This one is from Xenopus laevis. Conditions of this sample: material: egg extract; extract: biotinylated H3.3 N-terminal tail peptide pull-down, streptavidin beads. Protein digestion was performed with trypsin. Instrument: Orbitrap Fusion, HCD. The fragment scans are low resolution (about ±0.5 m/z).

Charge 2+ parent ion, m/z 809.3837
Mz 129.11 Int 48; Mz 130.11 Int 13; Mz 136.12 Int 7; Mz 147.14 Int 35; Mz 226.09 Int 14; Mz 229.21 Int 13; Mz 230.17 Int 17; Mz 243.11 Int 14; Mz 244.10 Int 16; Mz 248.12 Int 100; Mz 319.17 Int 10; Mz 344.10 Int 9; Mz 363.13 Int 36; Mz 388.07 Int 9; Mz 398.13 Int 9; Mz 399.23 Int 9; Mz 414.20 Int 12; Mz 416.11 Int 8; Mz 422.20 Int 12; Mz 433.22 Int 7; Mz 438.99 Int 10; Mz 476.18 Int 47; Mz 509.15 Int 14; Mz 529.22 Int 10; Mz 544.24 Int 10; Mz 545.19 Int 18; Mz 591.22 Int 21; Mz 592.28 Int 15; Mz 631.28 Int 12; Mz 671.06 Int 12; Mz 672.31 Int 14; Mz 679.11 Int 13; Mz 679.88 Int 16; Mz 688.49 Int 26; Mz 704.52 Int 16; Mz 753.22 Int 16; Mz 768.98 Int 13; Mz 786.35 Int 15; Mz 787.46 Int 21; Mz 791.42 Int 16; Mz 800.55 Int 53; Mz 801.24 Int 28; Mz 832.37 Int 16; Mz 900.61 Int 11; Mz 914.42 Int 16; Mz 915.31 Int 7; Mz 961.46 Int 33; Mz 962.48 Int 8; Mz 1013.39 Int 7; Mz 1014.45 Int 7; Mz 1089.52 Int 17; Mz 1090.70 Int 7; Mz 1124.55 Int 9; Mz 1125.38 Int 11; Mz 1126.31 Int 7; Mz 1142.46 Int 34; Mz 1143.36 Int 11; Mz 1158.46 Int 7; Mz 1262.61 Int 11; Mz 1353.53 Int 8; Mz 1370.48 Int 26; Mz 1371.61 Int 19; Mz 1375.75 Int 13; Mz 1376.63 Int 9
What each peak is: y1 147.14; y2 248.12; y3 363.13; y4 476.18; y5 591.22; y7 832.37; y8 961.46; y9 1089.52; y9++ 545.19; y11++ 631.28; y12 1375.75; y12++ 688.49; b2 243.11; b4 414.20; b5 529.22; b7 786.35; b8 914.42; b10 1142.46; b12 1370.48; y1-H2O 129.11; b10-H2O 1124.55; b10-NH3 1125.38; b12-NH3 1353.53; precursor-H2O++ 800.55; b8 13C 915.31; y8 13C 962.48; y9 13C 1090.70; b10-NH3 13C 1126.31; b10 13C 1143.36; b12 13C 1371.61; y12 13C 1376.63
Hits:
1. (+42.01)-AENGDKEQLDLDTK - 0.99
Formula: C66H108N18O29 | Cleavages seen: 12 of 13 | Stretches of unproven order: A1-E2